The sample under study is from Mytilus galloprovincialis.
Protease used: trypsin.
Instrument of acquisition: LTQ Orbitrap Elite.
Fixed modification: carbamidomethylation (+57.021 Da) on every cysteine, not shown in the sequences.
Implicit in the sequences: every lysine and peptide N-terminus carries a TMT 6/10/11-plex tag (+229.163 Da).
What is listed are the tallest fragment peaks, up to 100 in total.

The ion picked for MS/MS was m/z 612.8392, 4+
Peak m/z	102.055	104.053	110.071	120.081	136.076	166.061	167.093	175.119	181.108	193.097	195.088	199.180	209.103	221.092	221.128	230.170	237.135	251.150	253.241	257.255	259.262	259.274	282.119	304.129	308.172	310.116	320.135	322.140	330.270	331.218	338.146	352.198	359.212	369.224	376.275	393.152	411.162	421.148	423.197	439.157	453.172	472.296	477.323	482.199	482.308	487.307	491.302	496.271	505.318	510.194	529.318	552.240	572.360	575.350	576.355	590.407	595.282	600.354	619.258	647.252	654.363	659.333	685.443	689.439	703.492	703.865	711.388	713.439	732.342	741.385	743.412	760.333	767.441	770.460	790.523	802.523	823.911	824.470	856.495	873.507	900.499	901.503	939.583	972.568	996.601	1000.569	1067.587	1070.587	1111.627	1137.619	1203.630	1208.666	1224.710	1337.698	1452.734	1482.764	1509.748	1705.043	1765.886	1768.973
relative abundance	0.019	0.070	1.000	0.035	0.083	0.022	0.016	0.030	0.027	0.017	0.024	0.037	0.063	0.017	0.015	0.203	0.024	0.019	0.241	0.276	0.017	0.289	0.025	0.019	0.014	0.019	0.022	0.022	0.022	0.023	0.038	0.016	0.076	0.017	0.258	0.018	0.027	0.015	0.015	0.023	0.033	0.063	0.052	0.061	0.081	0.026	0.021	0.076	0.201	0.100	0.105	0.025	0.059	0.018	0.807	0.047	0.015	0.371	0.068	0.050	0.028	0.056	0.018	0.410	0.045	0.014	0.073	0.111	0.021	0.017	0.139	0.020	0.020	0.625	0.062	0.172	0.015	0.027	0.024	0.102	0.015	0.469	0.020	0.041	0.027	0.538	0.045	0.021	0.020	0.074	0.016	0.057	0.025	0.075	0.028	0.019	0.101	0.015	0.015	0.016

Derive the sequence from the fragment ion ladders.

The 4+ precursor at m/z 612.8392 corresponds to a neutral mass of 2447.328 Da.

The y-ion series, read from the C-terminus, with a start of 19.018 (water plus a proton):
y1 376.275: +357.257 = K(+229.16)
y2 505.318: +129.043 = E
y3 576.355: +71.037 = A
y4 689.439: +113.084 = L/I
y5 802.523: +113.084 = L/I
y6 939.583: +137.060 = H
y7 996.601: +57.018 = G
y8 1111.627: +115.026 = a gap consistent with D
Remaining mass between the last y ion and MH+: 1336.71 = a gap (residues unknown)

The b series goes from the N-terminus, and its starting value is a proton (1.007):
b1 359.212: +358.205 = E with the terminal +229.16
b2 472.296: +113.084 = L/I
b3 529.318: +57.022 = G
b4 600.354: +71.036 = A
b5 713.439: +113.085 = L/I
b6 770.460: +57.021 = G
b7 901.503: +131.043 = M
b8 1000.569: +99.066 = V
b9 1137.619: +137.050 = H
b10 1208.666: +71.047 = A
b11 1337.698: +129.032 = E
b12 1452.734: +115.036 = a gap consistent with D
b13 1509.748: +57.014 = G

Partial sequence: ELGALGMVHAE[gap 115.036]GHLLAEK. Each L may be isoleucine.

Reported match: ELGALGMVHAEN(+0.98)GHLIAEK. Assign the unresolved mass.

N(+0.98) accounts for the 115.036 gap (calc. 115.027).
Total: 2447.325 Da calculated, 2447.328 Da from the precursor.

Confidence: 99%
Peak identities: immonium E = 102.055 | immonium M = 104.053 | immonium H = 110.071 | int(GH-CO) = 167.093 | int(HA-CO) = 181.108 | int(GH) = 195.088 | int(HA) = 209.103 | tag ion = 230.170 | int(VH) = 237.135 | int(HL) = 251.150 | int(VHA) = 308.172 | int(N(+0.98)GH) = 310.116 | int(HAE-H2O) = 320.135 | a(1) = 331.218 | int(HAE) = 338.146 | b(1) = 359.212 | y(1) = 376.275 | int(N(+0.98)GHL) = 423.197 | int(EN(+0.98)GH) = 439.157 | int(HAEN(+0.98)) = 453.172 | b(2) = 472.296 | y(2)-H2O = 487.307 | y(2) = 505.318 | b(3) = 529.318 | a(4) = 572.360 | y(3) = 576.355 | b(4) = 600.354 | a(5) = 685.443 | y(4) = 689.439 | b(5) = 713.439 | b(6) = 770.460 | y(5) = 802.523 | b(14)^2+ = 823.911 | a(7) = 873.507 | b(7) = 901.503 | y(6) = 939.583 | a(8) = 972.568 | y(7) = 996.601 | b(8) = 1000.569 | y(8) = 1111.627 | b(9) = 1137.619 | b(10) = 1208.666 | b(11) = 1337.698 | b(12) = 1452.734 | b(13) = 1509.748